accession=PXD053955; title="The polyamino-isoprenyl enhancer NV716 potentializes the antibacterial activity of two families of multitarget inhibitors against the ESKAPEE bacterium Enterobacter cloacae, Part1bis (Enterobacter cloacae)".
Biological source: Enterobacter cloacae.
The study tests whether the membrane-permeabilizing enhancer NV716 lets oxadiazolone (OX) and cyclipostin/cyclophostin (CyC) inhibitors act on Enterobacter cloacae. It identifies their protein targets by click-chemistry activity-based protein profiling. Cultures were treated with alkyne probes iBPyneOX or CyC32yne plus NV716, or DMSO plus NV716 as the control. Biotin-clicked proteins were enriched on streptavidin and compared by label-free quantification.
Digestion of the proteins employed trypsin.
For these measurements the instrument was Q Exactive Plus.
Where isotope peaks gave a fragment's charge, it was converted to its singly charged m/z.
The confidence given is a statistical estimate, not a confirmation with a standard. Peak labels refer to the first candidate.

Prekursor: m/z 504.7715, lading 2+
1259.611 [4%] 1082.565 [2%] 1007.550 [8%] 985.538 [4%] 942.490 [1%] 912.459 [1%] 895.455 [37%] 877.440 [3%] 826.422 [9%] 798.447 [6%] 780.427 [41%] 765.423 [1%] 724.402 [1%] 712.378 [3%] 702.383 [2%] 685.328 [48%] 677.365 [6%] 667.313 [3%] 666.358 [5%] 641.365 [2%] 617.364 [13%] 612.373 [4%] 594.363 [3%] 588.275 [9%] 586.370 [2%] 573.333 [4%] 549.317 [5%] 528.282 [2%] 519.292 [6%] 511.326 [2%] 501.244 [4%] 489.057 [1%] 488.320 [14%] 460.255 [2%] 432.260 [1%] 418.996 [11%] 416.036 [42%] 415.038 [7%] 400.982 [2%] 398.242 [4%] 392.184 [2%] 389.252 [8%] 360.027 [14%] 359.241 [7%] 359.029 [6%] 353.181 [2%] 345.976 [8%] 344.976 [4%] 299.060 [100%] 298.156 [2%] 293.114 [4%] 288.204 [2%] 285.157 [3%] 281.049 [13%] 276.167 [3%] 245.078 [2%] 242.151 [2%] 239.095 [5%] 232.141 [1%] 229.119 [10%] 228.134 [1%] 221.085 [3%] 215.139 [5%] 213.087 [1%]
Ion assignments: 229.119 [b2]; 276.167 [y2]; 389.252 [y3]; 392.184 [b3]; 488.320 [y4]; 617.364 [y5]; 780.427 [y6]; 877.440 [y7-H2O]; 895.455 [y7]
Proposed peptide: IDYEVLTR - almost certain
Modified residues: none; Monoisotopic mass: 1007.5288 Da; Matched intensity: 24%; Cleavages seen: 6 of 7; Measured neutral mass: 1007.528 Da